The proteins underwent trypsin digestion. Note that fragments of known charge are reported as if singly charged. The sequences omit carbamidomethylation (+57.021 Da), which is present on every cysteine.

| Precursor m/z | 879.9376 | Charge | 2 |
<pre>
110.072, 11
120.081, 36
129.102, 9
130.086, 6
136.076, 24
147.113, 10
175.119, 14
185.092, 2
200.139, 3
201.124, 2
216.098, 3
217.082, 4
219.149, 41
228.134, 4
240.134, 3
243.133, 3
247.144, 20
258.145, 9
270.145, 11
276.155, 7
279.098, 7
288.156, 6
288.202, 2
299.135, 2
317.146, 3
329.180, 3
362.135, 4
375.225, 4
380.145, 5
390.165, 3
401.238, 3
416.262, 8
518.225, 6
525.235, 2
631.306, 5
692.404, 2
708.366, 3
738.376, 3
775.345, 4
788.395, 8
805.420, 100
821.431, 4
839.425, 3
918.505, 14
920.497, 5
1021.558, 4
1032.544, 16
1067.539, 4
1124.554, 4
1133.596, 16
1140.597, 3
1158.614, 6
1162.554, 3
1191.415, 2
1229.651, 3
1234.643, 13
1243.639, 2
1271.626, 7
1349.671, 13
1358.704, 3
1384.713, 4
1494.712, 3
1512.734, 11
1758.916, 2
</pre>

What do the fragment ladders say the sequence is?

Precursor neutral mass is 1757.861 Da (m/z 879.9376, charge state 2+).

y ladder as read from the C-terminus, with water plus a proton (19.018) as the base:
y1 175.119: +156.101 = R
y2 288.202: +113.083 = L/I
y3 416.262: +128.060 = Q
y5 708.366: +292.104 = a gap (could be E + Y, in either order)
y6 805.420: +97.054 = P
y7 918.505: +113.085 = L/I
y8 1032.544: +114.039 = N
y9 1133.596: +101.052 = T
y10 1234.643: +101.047 = T
y11 1349.671: +115.028 = D
y12 1512.734: +163.063 = Y
Gap between the last y ion and the whole peptide (MH+): 246.13 = a gap (could be F + V, in either order)

The b series is read from the N-terminus and starts from a proton (1.007):
b2 247.144: +246.137 = a gap (could be F + V, in either order)
b4 525.235: +278.091 = a gap (could be D + Y, or F + M, or M + M(+15.99), in either order)

Sequence with mass gaps: (246.137 Da)YDTTNLP(292.104 Da)QLR. L = Leu or Ile.

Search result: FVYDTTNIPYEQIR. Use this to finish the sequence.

246.137 = FV (calculated 246.137)
292.104 = YE (calculated 292.106)
Whole peptide: calculated 1757.862 Da, measured 1757.861.

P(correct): 99%
Fragment ions: imm. F (120.081); imm. Y (136.076); y_1 (175.119); int. NI-CO (200.139); int. TN (216.098); int. DT (217.082); a_2 (219.149); int. NI (228.134); b_2 (247.144); int. YD (279.098); y_2 (288.202); int. TTN-H2O (299.135); int. TTN (317.146); int. TNI (329.180); int. YDT-H2O (362.135); int. YDT (380.145); int. PYE (390.165); y_3 (416.262); int. PYEQ (518.225); b_4 (525.235); int. PYEQI (631.306); y_5 (708.366); y_6-NH3 (788.395); y_6 (805.420); y_7 (918.505); y_8 (1032.544); y_9 (1133.596); y_10 (1234.643); y_11 (1349.671); y_12-H2O (1494.712); y_12 (1512.734)